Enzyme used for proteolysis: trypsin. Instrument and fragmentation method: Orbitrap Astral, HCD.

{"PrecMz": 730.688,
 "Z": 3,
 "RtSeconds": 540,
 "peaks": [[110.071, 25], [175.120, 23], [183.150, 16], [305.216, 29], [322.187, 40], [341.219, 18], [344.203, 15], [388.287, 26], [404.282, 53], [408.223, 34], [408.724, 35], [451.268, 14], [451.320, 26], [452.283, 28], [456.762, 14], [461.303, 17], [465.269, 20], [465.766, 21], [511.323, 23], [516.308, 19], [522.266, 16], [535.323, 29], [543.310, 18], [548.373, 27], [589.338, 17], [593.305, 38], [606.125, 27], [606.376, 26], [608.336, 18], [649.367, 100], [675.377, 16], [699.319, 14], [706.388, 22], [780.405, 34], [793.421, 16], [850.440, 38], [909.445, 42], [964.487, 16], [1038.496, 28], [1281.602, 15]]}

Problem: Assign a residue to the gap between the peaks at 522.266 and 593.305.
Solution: The distance between the peaks is 71.039, which fits the residue mass of alanine (A), 71.037.

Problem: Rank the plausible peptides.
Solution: (tmtpro)-VMNMEESTNGSLAAEFR
Chance of being right: 0.99

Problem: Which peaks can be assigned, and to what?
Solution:
649.367 → b3
404.282 → b1
909.445 → b5
322.187 → y2
593.305 → y5
850.440 → y8
780.405 → b4
535.323 → b2
305.216 → tag ion
1038.496 → b6
175.120 → y1
706.388 → y6
964.487 → y9
522.266 → y4
793.421 → y7
1281.602 → y12

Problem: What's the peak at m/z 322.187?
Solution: The ion y2 gives the peak at m/z 322.187; it corresponds to the last 2 residues (FR), charge 1+.

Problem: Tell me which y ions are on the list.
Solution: y1, y2, y4, y5, y6, y7, y8, y9 and y12.